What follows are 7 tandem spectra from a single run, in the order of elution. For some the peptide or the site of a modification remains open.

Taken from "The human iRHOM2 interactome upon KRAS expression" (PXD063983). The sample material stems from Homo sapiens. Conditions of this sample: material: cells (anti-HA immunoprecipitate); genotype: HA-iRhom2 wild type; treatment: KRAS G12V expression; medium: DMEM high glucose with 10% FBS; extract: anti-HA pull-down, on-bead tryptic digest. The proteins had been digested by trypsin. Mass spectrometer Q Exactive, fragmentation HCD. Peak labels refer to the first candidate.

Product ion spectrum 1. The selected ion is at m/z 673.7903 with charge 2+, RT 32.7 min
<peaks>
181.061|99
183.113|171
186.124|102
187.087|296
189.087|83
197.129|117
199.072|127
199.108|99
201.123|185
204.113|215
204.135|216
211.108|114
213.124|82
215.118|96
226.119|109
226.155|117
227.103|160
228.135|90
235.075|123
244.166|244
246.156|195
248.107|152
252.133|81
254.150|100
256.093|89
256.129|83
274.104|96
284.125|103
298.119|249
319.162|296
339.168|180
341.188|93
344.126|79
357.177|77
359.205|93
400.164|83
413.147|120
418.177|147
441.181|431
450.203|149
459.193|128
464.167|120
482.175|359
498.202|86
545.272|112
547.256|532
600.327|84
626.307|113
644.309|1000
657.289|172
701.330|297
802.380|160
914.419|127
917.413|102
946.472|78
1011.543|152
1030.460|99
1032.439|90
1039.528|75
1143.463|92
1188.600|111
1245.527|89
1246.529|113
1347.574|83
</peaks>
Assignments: [(186.124, "y(1)-H2O"), (204.135, "y(1)"), (252.133, "int. GPP"), (256.093, "int. DTG-H2O"), (256.129, "int. TGP"), (274.104, "int. DTG"), (298.119, "b(2)-NH3"), (319.162, "y(2)"), (344.126, "int. PMD"), (413.147, "b(3)-NH3"), (441.181, "int. PPMD"), (450.203, "y(3)"), (547.256, "y(4)"), (626.307, "y(5)-H2O"), (644.309, "y(5)"), (701.330, "y(6)"), (802.380, "y(7)"), (917.413, "y(8)"), (1032.439, "y(9)")]
Peptide: WQDDTGPPMDK(cam) [70%]

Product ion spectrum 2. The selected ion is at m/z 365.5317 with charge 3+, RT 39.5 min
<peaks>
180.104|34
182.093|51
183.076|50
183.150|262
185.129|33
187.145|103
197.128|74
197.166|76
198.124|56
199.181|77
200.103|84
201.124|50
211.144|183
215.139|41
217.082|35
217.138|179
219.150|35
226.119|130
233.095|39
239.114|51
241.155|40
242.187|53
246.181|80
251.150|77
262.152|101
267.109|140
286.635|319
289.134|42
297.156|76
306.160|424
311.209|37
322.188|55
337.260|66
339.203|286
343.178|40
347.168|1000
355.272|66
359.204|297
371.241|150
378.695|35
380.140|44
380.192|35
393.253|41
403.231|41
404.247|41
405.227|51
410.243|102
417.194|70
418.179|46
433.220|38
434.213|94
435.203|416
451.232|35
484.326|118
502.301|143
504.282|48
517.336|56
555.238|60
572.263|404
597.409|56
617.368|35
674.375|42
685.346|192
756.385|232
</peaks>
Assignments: [(183.150, "a(2)"), (185.129, "int. AL"), (200.103, "int. AQ"), (211.144, "b(2)"), (239.114, "int. HE-CO"), (251.150, "int. LH"), (267.109, "int. HE"), (286.635, "y(4)++"), (289.134, "y(2)-NH3"), (306.160, "y(2)"), (311.209, "a(3)"), (322.188, "int. ALH"), (339.203, "b(3)"), (343.178, "y(5)++"), (378.695, "y(6)++"), (380.192, "int. LHE"), (410.243, "b(4)"), (417.194, "y(3)-H2O"), (418.179, "y(3)-NH3"), (434.213, "y(7)-NH3++"), (435.203, "y(3)"), (451.232, "int. ALHE"), (555.238, "y(4)-NH3"), (572.263, "y(4)"), (685.346, "y(5)"), (756.385, "y(6)")]
Peptide: (+26)-LAQALHEMR [85%]
Matched intensity: 50%
Organism: Homo sapiens

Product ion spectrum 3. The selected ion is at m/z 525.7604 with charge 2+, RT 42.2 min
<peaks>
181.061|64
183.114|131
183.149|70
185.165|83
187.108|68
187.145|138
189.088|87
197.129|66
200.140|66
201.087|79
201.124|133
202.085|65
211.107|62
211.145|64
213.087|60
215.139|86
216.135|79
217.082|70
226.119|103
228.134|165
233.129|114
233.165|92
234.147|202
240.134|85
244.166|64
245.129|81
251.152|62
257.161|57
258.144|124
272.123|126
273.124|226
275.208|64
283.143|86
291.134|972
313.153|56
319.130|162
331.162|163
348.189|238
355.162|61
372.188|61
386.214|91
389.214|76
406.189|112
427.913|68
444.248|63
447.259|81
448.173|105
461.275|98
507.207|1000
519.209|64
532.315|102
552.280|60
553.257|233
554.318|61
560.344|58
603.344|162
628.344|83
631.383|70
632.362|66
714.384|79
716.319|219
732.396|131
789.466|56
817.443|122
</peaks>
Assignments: [(216.135, "y(2)-H2O"), (234.147, "y(2)"), (258.144, "y(5)-NH3++"), (272.123, "int. EAA"), (291.134, "a(2)"), (319.130, "b(2)"), (331.162, "y(3)-NH3"), (348.189, "y(3)"), (444.248, "y(4)-NH3"), (448.173, "b(3)"), (461.275, "y(4)"), (519.209, "b(4)"), (532.315, "y(5)"), (603.344, "y(6)"), (714.384, "y(7)-H2O"), (732.396, "y(7)")]
Peptide: (+26)-EYEAALNSK [90%]
Matched intensity: 35%
Organism: Homo sapiens

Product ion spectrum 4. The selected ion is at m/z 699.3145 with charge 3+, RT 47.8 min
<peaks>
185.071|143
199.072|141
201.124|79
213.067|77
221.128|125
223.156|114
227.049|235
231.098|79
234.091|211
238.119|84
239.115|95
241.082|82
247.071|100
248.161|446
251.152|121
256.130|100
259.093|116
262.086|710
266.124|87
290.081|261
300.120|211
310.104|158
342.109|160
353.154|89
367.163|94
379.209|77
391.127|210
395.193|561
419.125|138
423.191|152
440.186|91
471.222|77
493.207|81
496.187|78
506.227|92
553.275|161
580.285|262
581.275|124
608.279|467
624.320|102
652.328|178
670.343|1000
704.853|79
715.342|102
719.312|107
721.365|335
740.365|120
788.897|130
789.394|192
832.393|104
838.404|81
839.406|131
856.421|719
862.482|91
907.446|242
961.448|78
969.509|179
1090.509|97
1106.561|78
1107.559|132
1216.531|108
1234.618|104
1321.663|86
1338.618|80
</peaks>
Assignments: [(234.091, "a(2)"), (238.119, "int. PAS-H2O"), (248.161, "y(2)"), (256.130, "int. PAS"), (262.086, "b(2)"), (266.124, "int. GAH"), (310.104, "int. PD(-h2o)D"), (353.154, "int. SGAH"), (379.209, "int. GAHI"), (391.127, "b(3)"), (419.125, "int. C(cam)EE"), (423.191, "int. PD(-h2o)DI"), (471.222, "int. PASSGA"), (496.187, "int. WPD(-h2o)D"), (652.328, "y(6)-H2O"), (670.343, "y(6)"), (704.853, "y(13)++"), (740.365, "y(14)++"), (788.897, "y(15)++"), (789.394, "y(15)++ isotope"), (838.404, "y(7)-H2O"), (839.406, "y(7)-NH3"), (856.421, "y(7)"), (969.509, "y(8)"), (1106.561, "y(9)"), (1234.618, "y(11)"), (1321.663, "y(12)")]
Peptide: TC(cam)EEPASSGAHIWPD(-h2o)DITK [45%]; alternatively TC(cam)EEPASSGAHIWPDD(-h2o)ITK [40%]
Positional isomers that this scan does not fully resolve.
Organism: Homo sapiens

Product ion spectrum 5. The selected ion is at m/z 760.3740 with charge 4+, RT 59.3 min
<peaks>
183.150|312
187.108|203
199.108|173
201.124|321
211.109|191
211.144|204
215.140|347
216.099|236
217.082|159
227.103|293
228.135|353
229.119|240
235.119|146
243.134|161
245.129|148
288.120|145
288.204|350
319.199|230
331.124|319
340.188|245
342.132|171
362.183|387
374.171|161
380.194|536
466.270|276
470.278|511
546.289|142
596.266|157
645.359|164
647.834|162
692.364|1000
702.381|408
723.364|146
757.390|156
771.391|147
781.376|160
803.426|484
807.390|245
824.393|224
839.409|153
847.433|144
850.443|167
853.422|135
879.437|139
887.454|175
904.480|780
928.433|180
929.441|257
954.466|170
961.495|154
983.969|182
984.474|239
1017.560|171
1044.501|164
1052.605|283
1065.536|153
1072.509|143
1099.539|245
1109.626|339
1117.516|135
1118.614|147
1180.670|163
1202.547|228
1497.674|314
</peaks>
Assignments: [(201.124, "y(2)-NH3"), (215.140, "a(2)"), (243.134, "b(2)"), (319.199, "y(3)"), (342.132, "int. PED"), (362.183, "b(3)-H2O"), (374.171, "int. PEF"), (380.194, "b(3)"), (466.270, "y(4)"), (470.278, "int. PPFK"), (692.364, "y(6)"), (807.390, "y(7)"), (887.454, "b(16)++"), (954.466, "y(8)"), (1017.560, "b(9)"), (1117.516, "y(9)"), (1118.614, "b(10)")]
Peptide: EIHPPFKPATGRPEDTFYFDPEFTAK isolated at M+1 [35%]

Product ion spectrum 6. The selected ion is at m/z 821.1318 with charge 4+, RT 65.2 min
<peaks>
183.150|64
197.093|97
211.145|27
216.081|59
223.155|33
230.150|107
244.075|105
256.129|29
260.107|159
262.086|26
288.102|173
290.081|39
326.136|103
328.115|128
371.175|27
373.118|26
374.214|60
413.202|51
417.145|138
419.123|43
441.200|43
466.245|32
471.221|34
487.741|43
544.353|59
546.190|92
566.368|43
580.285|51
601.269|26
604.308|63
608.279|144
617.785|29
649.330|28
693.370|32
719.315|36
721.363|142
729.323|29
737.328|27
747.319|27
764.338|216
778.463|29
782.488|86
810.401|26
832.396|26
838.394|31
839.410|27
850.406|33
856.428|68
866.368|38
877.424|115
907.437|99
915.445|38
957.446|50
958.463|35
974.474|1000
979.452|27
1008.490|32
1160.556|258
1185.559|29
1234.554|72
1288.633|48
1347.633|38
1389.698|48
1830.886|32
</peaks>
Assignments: [(183.150, "int. PI-CO"), (211.145, "int. PI"), (230.150, "int. TK"), (244.075, "int. C(cam)T-H2O"), (256.129, "int. PAS"), (260.107, "a(2)"), (262.086, "int. C(cam)T"), (288.102, "b(2)"), (290.081, "int. C(cam)E"), (328.115, "int. PDD"), (371.175, "int. PIC(cam)"), (374.214, "y(3)"), (417.145, "b(3)"), (419.123, "int. C(cam)EE"), (441.200, "int. PDDI"), (471.221, "int. PASSGA"), (487.741, "y(8)++"), (546.190, "b(4)"), (601.269, "int. PIC(cam)TE"), (604.308, "y(5)"), (729.323, "int. PIC(cam)TEQ"), (747.319, "y(6)-NH3"), (764.338, "y(6)"), (877.424, "y(7)"), (915.445, "y(15)++"), (957.446, "y(8)-NH3"), (974.474, "y(8)"), (1008.490, "y(16)++"), (1160.556, "y(9)"), (1389.698, "y(11)")]
Peptide: (+26)-TC(cam)EEPASSGAHIWPDDITKWPIC(cam)TEQAR [40%]

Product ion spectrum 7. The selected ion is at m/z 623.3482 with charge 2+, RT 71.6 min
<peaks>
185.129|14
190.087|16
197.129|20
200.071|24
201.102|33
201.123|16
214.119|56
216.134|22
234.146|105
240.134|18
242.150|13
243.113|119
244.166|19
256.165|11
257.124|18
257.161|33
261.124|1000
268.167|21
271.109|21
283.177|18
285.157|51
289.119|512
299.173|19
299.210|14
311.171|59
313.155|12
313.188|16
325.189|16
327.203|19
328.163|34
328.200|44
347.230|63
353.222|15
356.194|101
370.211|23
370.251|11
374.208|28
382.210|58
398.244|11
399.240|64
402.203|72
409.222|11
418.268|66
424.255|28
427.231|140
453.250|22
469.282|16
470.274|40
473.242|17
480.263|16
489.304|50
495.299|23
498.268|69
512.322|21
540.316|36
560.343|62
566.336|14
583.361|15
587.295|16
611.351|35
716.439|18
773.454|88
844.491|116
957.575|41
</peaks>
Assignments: [(185.129, "int. LA"), (201.123, "int. IS"), (214.119, "int. GGV"), (216.134, "y(2)-H2O"), (234.146, "y(2)"), (242.150, "int. LAG"), (256.165, "int. AAI"), (261.124, "a(2)"), (271.109, "b(2)-H2O"), (285.157, "int. AGGV"), (289.119, "b(2)"), (299.173, "int. LAGG"), (313.188, "int. VAAA"), (327.203, "int. AAAI"), (347.230, "y(3)"), (374.208, "a(3)"), (402.203, "b(3)"), (418.268, "y(4)"), (473.242, "b(4)"), (489.304, "y(5)"), (560.343, "y(6)"), (716.439, "y(8)"), (773.454, "y(9)"), (844.491, "y(10)"), (957.575, "y(11)")]
Peptide: (+26)-DFLAGGVAAAISK [85%]
Matched intensity: 66%
Organism: Homo sapiens